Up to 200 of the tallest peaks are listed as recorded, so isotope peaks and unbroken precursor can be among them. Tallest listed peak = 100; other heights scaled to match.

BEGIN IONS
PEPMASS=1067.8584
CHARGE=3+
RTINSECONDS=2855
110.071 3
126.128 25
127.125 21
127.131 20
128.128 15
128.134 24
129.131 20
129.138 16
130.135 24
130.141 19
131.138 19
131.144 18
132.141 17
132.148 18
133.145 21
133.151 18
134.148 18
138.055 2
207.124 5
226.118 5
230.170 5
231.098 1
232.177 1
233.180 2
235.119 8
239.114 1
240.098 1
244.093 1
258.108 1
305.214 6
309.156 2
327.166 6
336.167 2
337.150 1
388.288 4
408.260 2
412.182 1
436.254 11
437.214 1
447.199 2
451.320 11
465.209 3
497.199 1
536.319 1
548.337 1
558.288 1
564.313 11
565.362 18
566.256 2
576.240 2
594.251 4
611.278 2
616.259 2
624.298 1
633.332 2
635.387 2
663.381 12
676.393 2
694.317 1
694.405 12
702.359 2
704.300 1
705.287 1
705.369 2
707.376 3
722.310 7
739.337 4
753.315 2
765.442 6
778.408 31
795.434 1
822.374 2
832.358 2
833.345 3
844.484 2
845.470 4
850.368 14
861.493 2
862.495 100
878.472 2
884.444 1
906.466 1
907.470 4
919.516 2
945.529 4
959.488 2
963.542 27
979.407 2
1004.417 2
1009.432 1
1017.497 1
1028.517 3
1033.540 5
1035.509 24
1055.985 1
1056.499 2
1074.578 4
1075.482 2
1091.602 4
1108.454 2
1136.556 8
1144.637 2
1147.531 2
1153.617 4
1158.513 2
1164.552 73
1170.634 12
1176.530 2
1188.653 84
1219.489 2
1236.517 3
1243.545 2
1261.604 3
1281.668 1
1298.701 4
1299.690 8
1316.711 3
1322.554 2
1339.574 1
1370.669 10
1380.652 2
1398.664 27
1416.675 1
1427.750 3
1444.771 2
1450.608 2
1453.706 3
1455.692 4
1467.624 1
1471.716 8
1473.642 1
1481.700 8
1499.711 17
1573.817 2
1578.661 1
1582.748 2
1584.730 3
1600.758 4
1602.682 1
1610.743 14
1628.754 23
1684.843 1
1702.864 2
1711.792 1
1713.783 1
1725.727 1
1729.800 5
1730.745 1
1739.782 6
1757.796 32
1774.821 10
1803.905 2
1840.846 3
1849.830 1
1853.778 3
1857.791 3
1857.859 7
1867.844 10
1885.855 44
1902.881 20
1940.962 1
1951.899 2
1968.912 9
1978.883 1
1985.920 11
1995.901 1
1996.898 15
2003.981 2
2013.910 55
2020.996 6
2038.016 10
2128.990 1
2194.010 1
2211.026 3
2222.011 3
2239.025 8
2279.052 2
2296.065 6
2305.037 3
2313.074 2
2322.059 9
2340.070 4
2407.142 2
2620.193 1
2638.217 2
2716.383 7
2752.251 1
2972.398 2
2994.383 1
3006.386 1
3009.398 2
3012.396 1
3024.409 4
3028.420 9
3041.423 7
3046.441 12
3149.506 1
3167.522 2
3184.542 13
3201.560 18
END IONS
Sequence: [TMTpro]-MQVDQEEPHTEEQQPQTPAENK[TMTpro] (99%)
PTMs: a TMTpro tag on the N-terminus and a TMTpro tag on K22; Precursor error: -0.2 ppm; Cleavages seen: 21 of 21; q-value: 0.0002; Protein match: Heat shock 70 kDa protein 4 (Hspa4, O88600); Neutral mass: 3200.553 Da; Residues whose order the peaks leave open: none
Peak annotations: 110.071 [imm. H] | 126.128 [reporter] | 127.125 [reporter] | 127.131 [reporter] | 128.128 [reporter] | 128.134 [reporter] | 129.131 [reporter] | 129.138 [reporter] | 130.135 [reporter] | 130.141 [reporter] | 131.138 [reporter] | 131.144 [reporter] | 132.141 [reporter] | 132.148 [reporter] | 133.145 [reporter] | 133.151 [reporter] | 134.148 [reporter] | 207.124 [internal PH-CO] | 226.118 [internal QP] | 231.098 [internal TE] | 235.119 [internal PH] | 239.114 [internal HT] | 240.098 [internal QE-H2O] | 244.093 [internal DQ] | 258.108 [internal QE] | 305.214 [intact tag] | 309.156 [internal PQT-H2O] | 327.166 [internal PQT] | 336.167 [internal PHT] | 408.260 [a1] | 412.182 [internal PAEN] | 436.254 [b1] | 451.320 [y1] | 465.209 [internal EPHT] | 497.199 [internal HTEE] | 536.319 [a2] | 548.337 [y2-NH3] | 564.313 [b2] | 565.362 [y2] | 594.251 [internal PHTEE] | 624.298 [internal PQTPAE] | 635.387 [a3] | 663.381 [b3] | 676.393 [y3-H2O] | 694.405 [y3] | 722.310 [internal PHTEEQ] | 765.442 [y4] | 778.408 [b4] | 844.484 [y5-H2O] | 845.470 [y5-NH3] | 862.495 [y5] | 878.472 [a5] | 906.466 [b5] | 945.529 [y6-H2O] | 963.542 [y6] | 1017.497 [b6-H2O] | 1035.509 [b6] | 1055.985 [b15²⁺] | 1074.578 [y7-NH3] | 1091.602 [y7] | 1136.556 [a7] | 1147.531 [b7-NH3] | 1164.552 [b7] | 1170.634 [y8-H2O] | 1188.653 [y8] | 1261.604 [b8] | 1298.701 [y9-H2O] | 1299.690 [y9-NH3] | 1316.711 [y9] | 1370.669 [a9] | 1380.652 [b9-H2O] | 1398.664 [b9] | 1427.750 [y10-NH3] | 1444.771 [y10] | 1471.716 [a10] | 1481.700 [b10-H2O] | 1499.711 [b10] | 1573.817 [y11] | 1600.758 [a11] | 1610.743 [b11-H2O] | 1628.754 [b11] | 1684.843 [y12-H2O] | 1702.864 [y12] | 1729.800 [a12] | 1739.782 [b12-H2O] | 1757.796 [b12] | 1803.905 [y13] | 1857.859 [a13] | 1867.844 [b13-H2O] | 1885.855 [b13] | 1940.962 [y14] | 1985.920 [a14] | 1995.901 [b14-H2O] | 1996.898 [b14-NH3] | 2013.910 [b14] | 2020.996 [y15-NH3] | 2038.016 [y15] | 2211.026 [a16] | 2222.011 [b16-NH3] | 2239.025 [b16] | 2322.059 [b17-H2O] | 2340.070 [b17] | 2407.142 [y18-NH3] | 2620.193 [b20-NH3] | 3201.560 [p]

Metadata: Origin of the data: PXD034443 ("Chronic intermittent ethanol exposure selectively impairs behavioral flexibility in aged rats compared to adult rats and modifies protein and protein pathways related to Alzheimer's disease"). The biological material was derived from Rattus norvegicus. Conditions of this sample: material: hippocampus; time: young adult (8 weeks old at start); tmt mix: ethanol gavage and water gavage rats; fraction: 9. The digesting enzyme was trypsin. These spectra were measured on Q Exactive HF.